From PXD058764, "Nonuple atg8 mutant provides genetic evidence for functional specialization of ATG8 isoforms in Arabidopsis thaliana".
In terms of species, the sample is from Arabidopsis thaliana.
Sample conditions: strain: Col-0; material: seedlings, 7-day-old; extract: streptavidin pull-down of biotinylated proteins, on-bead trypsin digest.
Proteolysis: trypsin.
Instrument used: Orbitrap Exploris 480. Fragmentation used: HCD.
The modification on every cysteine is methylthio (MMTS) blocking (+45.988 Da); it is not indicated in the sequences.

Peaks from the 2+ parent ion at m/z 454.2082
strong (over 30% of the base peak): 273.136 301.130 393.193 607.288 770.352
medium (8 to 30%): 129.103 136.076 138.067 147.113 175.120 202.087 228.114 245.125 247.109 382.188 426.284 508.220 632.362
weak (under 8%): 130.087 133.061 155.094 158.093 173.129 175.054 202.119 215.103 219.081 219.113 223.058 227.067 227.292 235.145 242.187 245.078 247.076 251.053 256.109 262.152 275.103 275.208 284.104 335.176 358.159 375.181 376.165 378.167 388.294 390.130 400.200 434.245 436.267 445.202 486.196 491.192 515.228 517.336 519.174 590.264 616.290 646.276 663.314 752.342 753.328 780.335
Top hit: HYVDMSR, probability 99%
Molecular formula: C38H58N12O12S | Cleavages seen: 6 of 6 | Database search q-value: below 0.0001
Assignments: y6 = 770.352 | y5 = 607.288 | a2 = 273.136 | y3 = 393.193 | b2 = 301.130 | y4 = 508.220 | y1 = 175.120 | immonium Y = 136.076 | b3-H2O = 382.188 | y2-NH3 = 245.125 | internal-YVD = 378.167 | b4 = 515.228 | y1-NH3 = 158.093 | parent-H2O²⁺ = 445.202 | y2 = 262.152 | y4-NH3 = 491.192 | y5-NH3 = 590.264 | y6-NH3 = 753.328 | y6-H2O = 752.342 | y3-NH3 = 376.165 | internal-MS = 219.081 | b3 = 400.200 | y3-H2O = 375.181 | internal-DM = 247.076 | internal-VD = 215.103